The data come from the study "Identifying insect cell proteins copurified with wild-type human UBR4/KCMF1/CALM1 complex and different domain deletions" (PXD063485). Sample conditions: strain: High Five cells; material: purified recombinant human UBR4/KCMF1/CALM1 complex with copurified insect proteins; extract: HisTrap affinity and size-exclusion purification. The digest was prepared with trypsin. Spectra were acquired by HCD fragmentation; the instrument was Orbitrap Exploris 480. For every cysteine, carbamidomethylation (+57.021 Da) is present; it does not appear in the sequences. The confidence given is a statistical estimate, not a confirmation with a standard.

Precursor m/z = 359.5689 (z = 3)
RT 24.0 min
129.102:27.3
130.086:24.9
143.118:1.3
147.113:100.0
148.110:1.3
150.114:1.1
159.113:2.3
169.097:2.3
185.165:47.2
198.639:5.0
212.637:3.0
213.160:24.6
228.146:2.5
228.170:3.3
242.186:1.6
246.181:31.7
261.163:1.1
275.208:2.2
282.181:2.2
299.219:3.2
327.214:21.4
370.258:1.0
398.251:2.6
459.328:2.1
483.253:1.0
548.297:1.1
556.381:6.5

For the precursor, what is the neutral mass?
Computed: 1075.685 Da. Method: (m/z − 1.00728) × 3.

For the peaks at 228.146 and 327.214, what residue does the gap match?
Between the peaks lies a gap of 99.068, matching valine (V), for which the residue mass is 99.068.

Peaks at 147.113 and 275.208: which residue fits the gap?
Delta = 128.095; match: lysine (K) (residue mass 128.095).

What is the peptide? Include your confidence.
ARVPPPALKK - 99%

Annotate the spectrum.
129.10 y1-H2O | 130.09 y1-NH3 | 147.11 y1 | 169.10 PA internal | 212.64 b4^2 | 228.15 b2 | 242.19 LK internal | 261.16 b5^2 | 275.21 y2 | 282.18 PAL internal | 299.22 a3 | 327.21 b3 | 459.33 y4 | 556.38 y5

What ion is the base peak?
That peak, m/z 147.113, is y1: the last residue (K), charge 1+.

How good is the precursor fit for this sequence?
Calculated m/z 359.5695 implies an error of -1.6 ppm.

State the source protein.
60S ribosomal protein L11 (LOC113492822, A0A7E5VDC1), residues 2 to 11.

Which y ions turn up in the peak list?
y1, y2, y4 and y5.